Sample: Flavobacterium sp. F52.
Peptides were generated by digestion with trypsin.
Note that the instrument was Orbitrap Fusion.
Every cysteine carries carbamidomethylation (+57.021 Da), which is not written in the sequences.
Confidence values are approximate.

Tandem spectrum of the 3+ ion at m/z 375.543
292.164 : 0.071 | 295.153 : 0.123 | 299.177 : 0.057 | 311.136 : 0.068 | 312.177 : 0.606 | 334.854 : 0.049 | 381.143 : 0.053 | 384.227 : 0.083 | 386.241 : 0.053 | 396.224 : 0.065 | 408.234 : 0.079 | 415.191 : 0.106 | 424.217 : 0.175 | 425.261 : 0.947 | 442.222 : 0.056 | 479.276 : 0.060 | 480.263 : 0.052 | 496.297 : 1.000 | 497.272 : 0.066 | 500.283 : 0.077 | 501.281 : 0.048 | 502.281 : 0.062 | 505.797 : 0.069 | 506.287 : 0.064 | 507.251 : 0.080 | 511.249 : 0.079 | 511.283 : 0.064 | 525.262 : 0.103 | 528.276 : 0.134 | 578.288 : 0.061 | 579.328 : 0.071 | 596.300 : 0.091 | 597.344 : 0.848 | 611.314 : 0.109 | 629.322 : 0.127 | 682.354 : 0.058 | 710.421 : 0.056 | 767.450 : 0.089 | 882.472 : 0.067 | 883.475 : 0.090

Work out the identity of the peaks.
295.153 = y2-NH3, 299.177 = y5++, 312.177 = y2, 384.227 = y7++, 408.234 = y3-NH3, 415.191 = b4, 425.261 = y3, 479.276 = y4-NH3, 496.297 = y4, 497.272 = y9-NH3++, 500.283 = a5, 505.797 = y9++, 511.249 = b5-NH3, 528.276 = b5, 579.328 = y5-H2O, 597.344 = y5, 611.314 = b6-H2O, 629.322 = b6, 682.354 = b7-H2O, 710.421 = y6, 767.450 = y7, 882.472 = y8

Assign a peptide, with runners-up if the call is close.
{"NKDGLTALHR": "firm"}

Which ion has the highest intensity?
The peak at m/z 496.297 belongs to y4, i.e. the last 4 residues (ALHR), charge 1+.

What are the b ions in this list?
b4, b5 and b6.